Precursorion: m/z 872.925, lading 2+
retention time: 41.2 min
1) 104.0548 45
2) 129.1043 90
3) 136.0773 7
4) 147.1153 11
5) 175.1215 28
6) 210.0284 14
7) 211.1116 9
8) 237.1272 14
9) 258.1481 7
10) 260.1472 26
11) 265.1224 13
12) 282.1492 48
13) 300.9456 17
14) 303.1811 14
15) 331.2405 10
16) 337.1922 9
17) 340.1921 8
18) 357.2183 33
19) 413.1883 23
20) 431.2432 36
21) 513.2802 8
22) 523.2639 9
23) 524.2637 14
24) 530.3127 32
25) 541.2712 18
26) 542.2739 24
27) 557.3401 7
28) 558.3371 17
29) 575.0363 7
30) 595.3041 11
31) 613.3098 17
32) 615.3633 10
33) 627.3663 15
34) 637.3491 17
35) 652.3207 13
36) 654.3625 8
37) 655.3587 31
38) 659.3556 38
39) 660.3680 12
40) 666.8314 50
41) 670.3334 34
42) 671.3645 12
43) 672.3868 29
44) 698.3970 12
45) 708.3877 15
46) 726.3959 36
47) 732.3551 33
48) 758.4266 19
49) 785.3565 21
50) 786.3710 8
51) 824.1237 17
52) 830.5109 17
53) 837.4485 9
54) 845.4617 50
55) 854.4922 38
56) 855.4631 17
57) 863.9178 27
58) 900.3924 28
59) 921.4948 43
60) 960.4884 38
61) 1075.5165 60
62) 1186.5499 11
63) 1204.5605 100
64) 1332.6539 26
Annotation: y1 at 175.1215, y2 at 303.1811, y3 at 431.2432, y4 at 530.3127, y5 at 659.3556, y6 at 758.4266, y7 at 845.4617, y8 at 960.4884, y9 at 1075.5165, y10 at 1204.5605, y11 at 1332.6539, y11^2 at 666.8314, y12^2 at 732.3551, b2 at 211.1116, b3 at 282.1492, b4 at 413.1883, b6 at 670.3334, b7 at 785.3565, b8 at 900.3924, y4-17 at 513.2802, y10-18 at 1186.5499, b3-17 at 265.1224, b5-17 at 524.2637, b6-18 at 652.3207, precursor-18^2 at 863.9178, internal-KE at 258.1481, internal-MK at 260.1472, Imm-M at 104.0548
Peptide matches: {"LN[Ammonia-loss]AMKEDDSVEVQQR": 0.70, "other": 0.30}
Observed mass: 1743.835 Da

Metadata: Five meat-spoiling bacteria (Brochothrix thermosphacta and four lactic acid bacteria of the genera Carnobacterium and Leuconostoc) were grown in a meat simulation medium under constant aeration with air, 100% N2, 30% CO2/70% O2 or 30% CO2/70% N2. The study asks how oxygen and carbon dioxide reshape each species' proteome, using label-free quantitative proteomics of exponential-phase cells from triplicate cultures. Sample conditions: material: bacterial cells; medium: meat simulation medium; time: exponential growth phase. Proteins were subjected to digestion with trypsin. Precursors were fragmented using HCD; instrument: Q Exactive HF-X.